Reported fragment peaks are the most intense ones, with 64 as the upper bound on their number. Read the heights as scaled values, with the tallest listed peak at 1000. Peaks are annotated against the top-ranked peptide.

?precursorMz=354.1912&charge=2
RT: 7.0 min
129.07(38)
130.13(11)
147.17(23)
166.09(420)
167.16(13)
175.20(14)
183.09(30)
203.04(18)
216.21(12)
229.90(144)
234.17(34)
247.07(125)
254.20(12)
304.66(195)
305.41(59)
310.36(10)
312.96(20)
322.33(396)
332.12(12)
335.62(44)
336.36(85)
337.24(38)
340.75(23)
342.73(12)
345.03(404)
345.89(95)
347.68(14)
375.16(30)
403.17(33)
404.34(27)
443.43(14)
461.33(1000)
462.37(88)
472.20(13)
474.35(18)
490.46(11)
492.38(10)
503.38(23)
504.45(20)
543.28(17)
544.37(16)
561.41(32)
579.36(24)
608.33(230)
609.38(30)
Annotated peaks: 147.17: y1 +K, 234.17: y2 +S, 461.33: y5 +GVA, 608.33: y6 +M[Oxidation], 304.66: y6^2, 247.07: b2 +VM[Oxidation], 403.17: b4 +GV, 561.41: b6 +AS, 129.07: y1-H2O, 345.03: precursor-H2O^2, 462.37: y5 iso1, 609.38: y6 iso1
Candidates:
- VM[Oxidation]GVASK (confidence 99%)
Bond coverage: 5 of 6
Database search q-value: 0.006
Order not fixed by the main ion series: G3-V4

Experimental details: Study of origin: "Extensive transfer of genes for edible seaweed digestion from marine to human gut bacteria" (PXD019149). Organism: Bacteroides thetaiotaomicron. The sample: strain: 3731. Protease: trypsin. Peptides were fragmented with CID and the spectra were recorded on LTQ Orbitrap Classic. The fragment scans are low resolution (about ±0.5 m/z).